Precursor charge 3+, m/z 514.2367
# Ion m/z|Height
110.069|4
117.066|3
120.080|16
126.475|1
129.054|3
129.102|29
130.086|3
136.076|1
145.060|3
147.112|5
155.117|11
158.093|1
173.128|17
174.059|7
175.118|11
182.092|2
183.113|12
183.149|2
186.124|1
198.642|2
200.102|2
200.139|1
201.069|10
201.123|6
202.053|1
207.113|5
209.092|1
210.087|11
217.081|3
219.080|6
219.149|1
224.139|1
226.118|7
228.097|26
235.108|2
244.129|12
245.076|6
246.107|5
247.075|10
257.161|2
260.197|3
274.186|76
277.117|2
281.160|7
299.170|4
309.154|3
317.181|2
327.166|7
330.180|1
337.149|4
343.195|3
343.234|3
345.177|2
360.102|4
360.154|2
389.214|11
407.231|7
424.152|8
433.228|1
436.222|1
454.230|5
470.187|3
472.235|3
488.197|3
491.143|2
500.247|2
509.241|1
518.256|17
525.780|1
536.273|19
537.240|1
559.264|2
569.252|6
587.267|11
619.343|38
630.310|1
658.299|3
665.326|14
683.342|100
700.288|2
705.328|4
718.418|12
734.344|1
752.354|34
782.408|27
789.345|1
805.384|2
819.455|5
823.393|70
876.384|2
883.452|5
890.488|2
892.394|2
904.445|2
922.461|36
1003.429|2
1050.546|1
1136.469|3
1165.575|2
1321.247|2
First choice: MDEDKVASFEDVR (99%)
Calculated mass: 1539.6875 Da
Precursor mass error: +0.5 ppm
Share of listed intensity explained: 40%
Bond coverage: 12 of 12
From protein: Rhodanese domain-containing protein (SMACR_07393, A0A8S8ZGU9)
Protein positions: 187-199
Protein's organism: Sordaria macrospora
Precursor neutral mass: 1539.688 Da
Peak identities: 175.118 = y1, 274.186 = y2, 389.214 = y3, 518.256 = y4, 665.326 = y5, 752.354 = y6, 823.393 = y7, 922.461 = y8, 1050.546 = y9, 525.780 = y9^2+, 1165.575 = y10, 705.328 = y12^2+, 247.075 = b2, 491.143 = b4, 789.345 = b7, 876.384 = b8, 158.093 = y1-NH3, 257.161 = y2-NH3, 500.247 = y4-H2O, 734.344 = y6-H2O, 805.384 = y7-H2O, 904.445 = y8-H2O, 700.288 = b6-H2O, 219.080 = a2, 343.195 = internal DKV, 360.102 = internal DED, 488.197 = internal DEDK, 120.080 = imm(F)

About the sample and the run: Organism: Sordaria macrospora. Conditions of this sample: strain: R19027 (wild type); genotype: wild type; genome: PRJNA391581; material: mycelium; time: 7 days; medium: BMM liquid medium; method: trypsin digestion, pH 8. Digestion of the proteins employed trypsin.